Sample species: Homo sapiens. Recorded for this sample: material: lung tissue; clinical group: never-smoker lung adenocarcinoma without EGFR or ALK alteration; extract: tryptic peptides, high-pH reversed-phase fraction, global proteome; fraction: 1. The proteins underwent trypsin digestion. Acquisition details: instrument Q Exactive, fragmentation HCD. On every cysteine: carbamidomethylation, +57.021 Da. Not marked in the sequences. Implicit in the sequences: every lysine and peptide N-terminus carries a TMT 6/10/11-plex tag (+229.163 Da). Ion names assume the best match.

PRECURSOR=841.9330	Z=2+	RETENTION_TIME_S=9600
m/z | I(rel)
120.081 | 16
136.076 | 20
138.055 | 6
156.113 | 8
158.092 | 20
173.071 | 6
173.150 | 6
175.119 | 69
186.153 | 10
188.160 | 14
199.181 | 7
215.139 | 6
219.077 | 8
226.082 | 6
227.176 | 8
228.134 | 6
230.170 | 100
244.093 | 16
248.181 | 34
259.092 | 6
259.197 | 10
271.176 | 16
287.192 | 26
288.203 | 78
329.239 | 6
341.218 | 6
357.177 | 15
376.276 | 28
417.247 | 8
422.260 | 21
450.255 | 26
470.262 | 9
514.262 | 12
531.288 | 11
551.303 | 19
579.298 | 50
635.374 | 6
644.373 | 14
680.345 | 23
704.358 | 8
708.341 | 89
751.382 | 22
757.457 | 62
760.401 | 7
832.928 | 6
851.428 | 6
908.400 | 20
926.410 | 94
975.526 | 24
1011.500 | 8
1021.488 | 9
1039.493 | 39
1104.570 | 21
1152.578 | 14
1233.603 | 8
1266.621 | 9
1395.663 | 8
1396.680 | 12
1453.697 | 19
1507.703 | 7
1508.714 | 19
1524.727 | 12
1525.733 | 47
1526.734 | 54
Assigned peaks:
mz,ion
230.170,tag ion
926.410,b5
708.341,b4
288.203,y2
175.119,y1
757.457,y6
579.298,b3
1039.493,b6
287.192,b1
450.255,b2
975.526,y7
680.345,a4
422.260,a2
1104.570,y8
158.092,y1-NH3
908.400,b5-H2O
136.076,imm(Y)
551.303,a3
271.176,y2-NH3
244.093,internal-NE
357.177,internal-LNE
1152.578,b7
644.373,y5
1396.680,y10
514.262,y4-NH3
531.288,y4
259.197,a1
1266.621,b8
1021.488,b6-H2O
470.262,internal-LLNE
1233.603,y9
227.176,internal-LL
1395.663,b9
417.247,y3
1011.500,a6
199.181,internal-LL-CO
228.134,internal-LN
226.082,internal-NE-H2O
832.928,parent-H2O²⁺
259.092,internal-EE
341.218,internal-LLN
Peptide: GYEEW[Dioxidation]LLNEIR
Reliability: probable
Not ruled out: nothing close
Modifications: dioxidation on W5 | Formula: C73[13C]4H116N17[15N]O24 | Error: +0.0 ppm | Share of listed intensity explained: 74% | Cleavages seen: 10 of 10 | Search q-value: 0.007 | Measured neutral mass: 1681.851 Da | Residues the ladder does not order: none